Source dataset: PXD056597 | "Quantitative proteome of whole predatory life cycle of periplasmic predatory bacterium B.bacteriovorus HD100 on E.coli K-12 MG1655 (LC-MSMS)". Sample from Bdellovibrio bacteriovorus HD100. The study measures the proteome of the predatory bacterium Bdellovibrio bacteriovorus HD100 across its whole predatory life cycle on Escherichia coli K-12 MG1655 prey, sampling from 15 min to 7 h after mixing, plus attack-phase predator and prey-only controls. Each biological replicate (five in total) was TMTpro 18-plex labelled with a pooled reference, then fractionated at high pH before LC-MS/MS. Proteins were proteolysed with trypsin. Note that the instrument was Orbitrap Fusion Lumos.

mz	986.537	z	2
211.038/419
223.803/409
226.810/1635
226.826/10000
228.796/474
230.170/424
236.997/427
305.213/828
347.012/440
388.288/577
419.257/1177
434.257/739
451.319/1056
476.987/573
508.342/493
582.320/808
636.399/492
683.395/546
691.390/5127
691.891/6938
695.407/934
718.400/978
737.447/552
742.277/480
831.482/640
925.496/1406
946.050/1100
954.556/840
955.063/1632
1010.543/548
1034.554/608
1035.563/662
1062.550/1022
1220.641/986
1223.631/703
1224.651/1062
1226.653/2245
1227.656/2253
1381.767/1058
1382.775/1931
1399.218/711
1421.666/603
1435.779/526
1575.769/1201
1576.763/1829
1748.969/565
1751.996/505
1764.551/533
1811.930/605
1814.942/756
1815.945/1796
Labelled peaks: y1 = 451.32 | y2 = 508.34 | y4 = 636.40 | y5 = 737.45 | y8 = 1010.54 | b1 = 434.26 | b4 = 718.40 | b5 = 831.48 | whole tag = 305.21
Match: (tmtpro)-EGLNIMSGETGAGK(tmtpro)
Reliability: 0.90
Modified residues: a TMTpro tag on the N-terminus and a TMTpro tag on K14 | Elemental formula: C71[13C]14H144N18[15N]4O28S | Theoretical neutral mass: 1971.0592 Da | Intensity explained: 10% | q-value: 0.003 | From protein: DNA repair protein RecN (recN, Q6MII4) | Location: 22-35 | Organism: Bdellovibrio bacteriovorus | Precursor neutral mass: 1971.059 Da | Residues whose order the peaks leave open: G2-N4, S7-E9, G11-A12
Looks chimeric with: (tmtpro)-NYLTEHPEATDPRDYLQSAK(tmtpro) [z=3] - b2 = 582.32 | b3 = 695.41 | b5 = 925.50 | b6 = 1062.55 | y9 = 1381.77 | b11 = 1575.77